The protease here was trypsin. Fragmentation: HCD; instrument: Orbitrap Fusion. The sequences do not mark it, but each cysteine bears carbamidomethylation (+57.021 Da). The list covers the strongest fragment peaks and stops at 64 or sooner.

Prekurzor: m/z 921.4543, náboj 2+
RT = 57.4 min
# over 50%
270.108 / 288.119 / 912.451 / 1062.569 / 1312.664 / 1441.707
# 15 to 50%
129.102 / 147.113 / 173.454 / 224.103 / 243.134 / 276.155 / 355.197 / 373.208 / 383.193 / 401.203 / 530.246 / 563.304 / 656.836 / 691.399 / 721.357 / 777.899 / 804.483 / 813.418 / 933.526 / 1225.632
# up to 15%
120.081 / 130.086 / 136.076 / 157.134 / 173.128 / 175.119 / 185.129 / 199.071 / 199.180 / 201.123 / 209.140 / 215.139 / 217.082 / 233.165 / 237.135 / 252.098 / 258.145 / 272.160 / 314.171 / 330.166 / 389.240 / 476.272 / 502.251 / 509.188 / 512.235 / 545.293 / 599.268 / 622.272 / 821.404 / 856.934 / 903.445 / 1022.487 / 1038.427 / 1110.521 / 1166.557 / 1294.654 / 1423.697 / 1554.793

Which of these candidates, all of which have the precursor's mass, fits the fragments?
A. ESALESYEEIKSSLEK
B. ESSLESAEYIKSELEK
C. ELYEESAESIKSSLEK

A, which is ESALESYEEIKSSLEK. Matched b and y fragment ions: 23 for A, 6 for B and 10 for C.

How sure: 99%
What each peak is:
m/z 1312.664: y11
m/z 288.119: b3
m/z 912.451: precursor-H2O^2
m/z 1441.707: y12
m/z 1062.569: y9
m/z 270.108: b3-H2O
m/z 1225.632: y10
m/z 563.304: y5
m/z 691.399: y6
m/z 933.526: y8
m/z 401.203: b4
m/z 147.113: y1
m/z 777.899: y13^2
m/z 129.102: y1-H2O
m/z 813.418: y14^2
m/z 383.193: b4-H2O
m/z 804.483: y7
m/z 373.208: a4
m/z 656.836: y11^2
m/z 721.357: y12^2
m/z 243.134: int(LE)
m/z 276.155: y2
m/z 530.246: b5
m/z 199.071: b2-H2O
m/z 476.272: y4
m/z 856.934: y15^2
m/z 512.235: b5-H2O
m/z 258.145: y2-H2O
m/z 217.082: b2
m/z 1423.697: y12-H2O
m/z 136.076: imm(Y)
m/z 599.268: b6-H2O
m/z 1554.793: y13
m/z 1038.427: b9
m/z 545.293: y5-H2O
m/z 509.188: int(ESYE)
m/z 185.129: int(AL)
m/z 201.123: int(SL)
m/z 130.086: y1-NH3
m/z 272.160: int(SAL)
m/z 173.128: int(SL-CO)
m/z 314.171: int(ALE)
m/z 1294.654: y11-H2O
m/z 215.139: int(LE-CO)
m/z 502.251: a5
m/z 330.166: int(LES)
m/z 157.134: int(AL-CO)
m/z 389.240: y3